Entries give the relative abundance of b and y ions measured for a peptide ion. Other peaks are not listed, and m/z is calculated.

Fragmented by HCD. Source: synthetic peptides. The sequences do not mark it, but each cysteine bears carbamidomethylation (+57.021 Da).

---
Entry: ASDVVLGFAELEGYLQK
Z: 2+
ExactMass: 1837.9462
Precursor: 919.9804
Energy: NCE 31
m_z: [1254.6365,373.1718,274.1034,1367.7206,608.3402,472.2402,1050.5466,388.2554,1197.6150,737.3828,850.4669,979.5095,1466.7889,551.3188,275.1714,147.1128,585.3243,642.3457,789.4141,159.0764,860.4512,490.2584,989.4938,599.3112,1565.8574]
y: [100,94,74,57,54,43,41,26,26,25,24,23,20,16,13,8,8,6,5,3,3,2,2,1,1]
ann: ["y11","b4","b3","y12","y5","b5","y9","y3","y10","y6","y7","y8","y13","y4","y2","y1","b6","b7","b8","b2","b9","y8^2","b10","y10^2","y14"]

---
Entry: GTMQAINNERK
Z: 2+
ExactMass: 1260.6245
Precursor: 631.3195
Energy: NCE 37
m_z: [844.4636,660.3423,773.4265,972.5221,303.2139,546.2994,1103.5626,159.0764,147.1128,489.2126,432.2565,552.2849,290.1169,486.7647,387.2169]
y: [100,59,59,44,17,13,12,11,6,6,5,5,4,3,2]
ann: ["y7","y5","y6","y8","y2","y4","y9","b2","y1","b5","y3","y9^2","b3","y8^2","y6^2"]

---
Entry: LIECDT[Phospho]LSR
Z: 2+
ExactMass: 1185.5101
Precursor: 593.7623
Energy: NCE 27
m_z: [960.3492,227.1754,831.3066,480.6783,262.1510,537.2203,375.2350,1073.4333,175.1190,356.2180,671.2760,416.1570]
y: [100,52,27,21,18,14,9,9,8,8,7,5]
ann: ["y7","b2","y6","y7^2","y2","y8^2","y3","y8","y1","b3","y5","y6^2"]

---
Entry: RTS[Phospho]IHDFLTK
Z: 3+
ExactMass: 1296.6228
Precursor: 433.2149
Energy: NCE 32
m_z: [395.6658,147.1128,623.3399,248.1605,469.2000,380.7030,508.3130,338.1523,790.3243,361.2445,760.3988,258.1561,937.3928,437.2451,525.7421,675.2974]
y: [100,56,56,42,36,23,18,14,11,10,8,7,5,4,3,3]
ann: ["b6^2","y1","y5","y2","b7^2","y6^2","y4","b5^2","b6","y3","y6","b2","b7","y7^2","b8^2","b5"]

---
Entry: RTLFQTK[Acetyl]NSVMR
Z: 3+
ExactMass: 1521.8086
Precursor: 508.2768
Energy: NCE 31
m_z: [606.3028,518.3085,646.3671,492.2599,371.2401,877.4560,747.4148,776.4083,306.1594,175.1190,405.2278,439.2317,917.5203,388.7078,559.8013,1005.5146,609.3355]
y: [100,37,32,31,30,29,23,23,17,16,13,6,5,2,2,2,1]
ann: ["y5","b4","b5","y4","b3","y7","b6","y6","y2","y1","y3","y7^2","b7","y6^2","b9^2","y8","b10^2"]